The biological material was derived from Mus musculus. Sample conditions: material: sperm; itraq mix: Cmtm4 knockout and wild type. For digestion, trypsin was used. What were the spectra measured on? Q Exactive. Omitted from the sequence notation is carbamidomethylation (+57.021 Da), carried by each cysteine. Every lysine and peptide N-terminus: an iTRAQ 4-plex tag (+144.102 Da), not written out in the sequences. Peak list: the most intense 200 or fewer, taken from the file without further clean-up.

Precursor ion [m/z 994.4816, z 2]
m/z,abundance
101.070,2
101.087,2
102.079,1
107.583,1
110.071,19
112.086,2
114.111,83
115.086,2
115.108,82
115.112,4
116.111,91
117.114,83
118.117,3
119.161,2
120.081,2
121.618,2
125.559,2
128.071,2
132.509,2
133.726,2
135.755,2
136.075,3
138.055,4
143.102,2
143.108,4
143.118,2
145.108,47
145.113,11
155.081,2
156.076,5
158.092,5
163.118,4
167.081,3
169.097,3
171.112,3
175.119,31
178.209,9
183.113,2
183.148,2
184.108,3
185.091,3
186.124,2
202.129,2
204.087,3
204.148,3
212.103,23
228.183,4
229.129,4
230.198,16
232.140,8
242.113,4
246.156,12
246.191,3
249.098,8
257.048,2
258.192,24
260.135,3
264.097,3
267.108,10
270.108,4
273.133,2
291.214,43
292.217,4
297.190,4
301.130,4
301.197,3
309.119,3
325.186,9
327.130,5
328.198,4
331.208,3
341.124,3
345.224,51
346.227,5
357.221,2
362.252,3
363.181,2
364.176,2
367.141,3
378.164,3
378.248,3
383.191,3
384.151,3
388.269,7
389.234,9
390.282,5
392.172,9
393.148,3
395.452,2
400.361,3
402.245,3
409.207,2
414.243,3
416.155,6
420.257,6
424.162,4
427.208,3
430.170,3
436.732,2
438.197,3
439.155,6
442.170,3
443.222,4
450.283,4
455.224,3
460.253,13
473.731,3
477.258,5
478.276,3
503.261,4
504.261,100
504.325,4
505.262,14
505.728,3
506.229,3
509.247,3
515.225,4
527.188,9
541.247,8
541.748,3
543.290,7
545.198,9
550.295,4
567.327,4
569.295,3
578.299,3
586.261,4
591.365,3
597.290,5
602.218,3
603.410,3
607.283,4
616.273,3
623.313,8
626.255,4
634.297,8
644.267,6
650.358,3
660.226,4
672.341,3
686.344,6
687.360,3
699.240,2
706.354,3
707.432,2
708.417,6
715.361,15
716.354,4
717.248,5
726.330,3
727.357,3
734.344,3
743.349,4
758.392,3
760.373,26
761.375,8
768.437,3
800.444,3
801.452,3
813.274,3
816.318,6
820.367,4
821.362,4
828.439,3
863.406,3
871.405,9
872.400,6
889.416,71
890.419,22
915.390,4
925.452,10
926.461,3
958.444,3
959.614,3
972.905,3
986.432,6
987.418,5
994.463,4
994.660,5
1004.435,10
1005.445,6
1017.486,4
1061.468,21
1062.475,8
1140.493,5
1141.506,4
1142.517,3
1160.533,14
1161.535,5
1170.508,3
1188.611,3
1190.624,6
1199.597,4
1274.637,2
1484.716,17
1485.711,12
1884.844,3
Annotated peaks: 504.261: b3, 116.111: reporter ion, 117.114: reporter ion, 114.111: reporter ion, 115.108: reporter ion, 889.416: y7, 345.224: y3, 145.108: whole tag, 175.119: y1, 760.373: y6, 258.192: b1, 212.103: internal PN, 890.419: y7 isotope, 1061.468: y9, 110.071: imm. H, 1484.716: y13, 230.198: a1, 715.361: b5, 505.262: b3 isotope, 1160.533: y10, 460.253: y4, 1485.711: y13 isotope, 246.156: y2, 267.108: internal EH, 1004.435: y8, 545.198: internal N[+0.9840]EHY, 389.234: b2, 325.186: internal PNI, 871.405: y7-H2O, 623.313: y5, 249.098: internal EH-H2O, 761.375: y6 isotope, 1062.475: y9 isotope, 439.155: internal GN[+0.9840]EH, 416.155: internal HYD, 1005.445: y8 isotope, 986.432: y8-H2O, 346.227: y3 isotope, 158.092: y1-NH3, 327.130: internal DPN, 1161.535: y10 isotope, 987.418: y8-NH3, 515.225: internal HYDV, 115.112: reporter ion, 328.198: y3-NH3, 301.130: internal HY, 229.129: y2-NH3, 443.222: y4-NH3, 743.349: y6-NH3, 430.170: internal EHY, 863.406: b14-NH3++, 734.344: y13-NH3++, 136.075: imm. Y, 828.439: b6, 184.108: internal PN-CO, 118.117: reporter ion isotope, 687.360: a5, 801.452: a6 isotope, 378.164: internal YDV, 171.112: internal VA, 800.444: a6, 273.133: internal HY-CO, 112.086: imm. R-NH3, 143.118: internal VA-CO
ID: IMDPNIVGN[+0.9840]EHYDVAR 0.99
Mods: deamidation on N9 | Theoretical neutral mass: 1986.9591 Da | Explained intensity: 68% | From protein: ATP synthase F(1) complex catalytic subunit beta, mitochondrial (Atp5f1b, P56480) | Location: 407-422 | Species: Mus musculus | Precursor neutral mass: 1986.949 Da